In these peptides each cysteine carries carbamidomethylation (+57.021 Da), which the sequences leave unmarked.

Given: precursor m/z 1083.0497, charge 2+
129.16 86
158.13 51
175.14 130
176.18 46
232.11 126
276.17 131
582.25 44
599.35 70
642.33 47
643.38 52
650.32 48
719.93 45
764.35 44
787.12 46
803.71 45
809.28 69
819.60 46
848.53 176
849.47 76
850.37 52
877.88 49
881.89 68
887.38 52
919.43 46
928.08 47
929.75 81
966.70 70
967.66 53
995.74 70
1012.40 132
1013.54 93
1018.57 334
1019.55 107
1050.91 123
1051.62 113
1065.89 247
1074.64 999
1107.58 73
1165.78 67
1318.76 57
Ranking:
  QGAASIHQFEIMPRPPETR (0.90)
Mods: none
Molecular formula: C94H149N29O28S
Calculated mass: 2164.0848 Da
Mass error: +0.0 ppm
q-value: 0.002
From protein: Glutamate synthase, small subunit (MSMEG_6458, A0R683)
Explained peaks: 175.14 (y1) | 276.17 (y2) | 582.25 (y5-NH3) | 599.35 (y5) | 819.60 (y13(2+)) | 919.43 (y15(2+)) | 966.70 (y8-NH3) | 967.66 (y8-NH3 M+1) | 1018.57 (y18(2+)) | 1051.62 (b10-H2O)

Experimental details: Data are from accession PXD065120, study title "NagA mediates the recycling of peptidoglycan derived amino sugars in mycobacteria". This one is from Mycolicibacterium smegmatis. Sample details: material: whole cells; medium: Middlebrook 7H9; time: mid-exponential phase (OD600 0.8); genotype: wild type. Proteins were digested with trypsin. MS used: Orbitrap Fusion. Expect fragment mass errors of up to 0.5 m/z.